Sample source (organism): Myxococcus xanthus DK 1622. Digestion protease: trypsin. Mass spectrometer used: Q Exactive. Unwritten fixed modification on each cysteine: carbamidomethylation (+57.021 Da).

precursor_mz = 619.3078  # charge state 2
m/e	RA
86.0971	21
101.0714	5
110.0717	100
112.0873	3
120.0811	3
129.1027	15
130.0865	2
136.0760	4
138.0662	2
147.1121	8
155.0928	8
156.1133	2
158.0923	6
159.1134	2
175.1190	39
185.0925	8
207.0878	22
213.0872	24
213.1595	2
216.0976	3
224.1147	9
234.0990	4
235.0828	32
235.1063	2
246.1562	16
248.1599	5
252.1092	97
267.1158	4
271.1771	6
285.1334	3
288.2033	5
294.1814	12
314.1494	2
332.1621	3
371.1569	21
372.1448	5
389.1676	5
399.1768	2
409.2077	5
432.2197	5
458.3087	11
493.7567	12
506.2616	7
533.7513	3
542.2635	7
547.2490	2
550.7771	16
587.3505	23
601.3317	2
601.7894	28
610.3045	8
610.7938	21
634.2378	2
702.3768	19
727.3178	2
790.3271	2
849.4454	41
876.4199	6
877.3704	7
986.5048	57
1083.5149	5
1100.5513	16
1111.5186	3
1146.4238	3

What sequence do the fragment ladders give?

Since the precursor at m/z 619.3078 has charge 2+, its neutral mass is 1236.601 Da.

In the y series, reading runs from the C-terminus and begins at water plus a proton (19.018):
y1 175.1190: +156.1012 = R
y2 288.2033: +113.0843 = L/I
y4 458.3087: +170.1054 = maybe A + V, or G + L/I; order not shown
y5 587.3505: +129.0418 = E
y6 702.3768: +115.0263 = D
y7 849.4454: +147.0686 = F
y8 986.5048: +137.0594 = H
y9 1100.5513: +114.0465 = N
Whole peptide (MH+) minus the last y ion: 137.06 = H

b ions, from the N-terminus, starting at a proton (1.007):
b2 252.1092: +251.1019 = maybe H + N; order not shown
b3 389.1676: +137.0584 = H

That gives HNHFDE[170.1054 Da]LR; these steps do not settle the rest. Each L may be isoleucine.

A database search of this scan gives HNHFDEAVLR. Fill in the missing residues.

170.1054 = AV (calculated 170.106)
The whole peptide comes to 1236.600 Da, against 1236.601 measured.

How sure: almost certain
Ion assignments: 86.0971 [immonium L/I] | 110.0717 [immonium H] | 112.0873 [immonium R-NH3] | 120.0811 [immonium F] | 158.0923 [y1-NH3] | 175.1190 [y1] | 213.1595 [internal VL] | 224.1147 [a2] | 234.0990 [b2-H2O] | 235.0828 [b2-NH3] | 252.1092 [b2] | 271.1771 [y2-NH3] | 285.1334 [internal HF] | 288.2033 [y2] | 294.1814 [y5++] | 371.1569 [b3-H2O] | 372.1448 [b3-NH3] | 389.1676 [b3] | 399.1768 [internal NHF] | 458.3087 [y4] | 493.7567 [y8++] | 542.2635 [y9-NH3++] | 550.7771 [y9++] | 587.3505 [y5] | 610.3045 [parent-H2O++] | 610.7938 [parent-NH3++] | 634.2378 [b5-NH3] | 702.3768 [y6] | 849.4454 [y7] | 986.5048 [y8] | 1083.5149 [y9-NH3] | 1100.5513 [y9]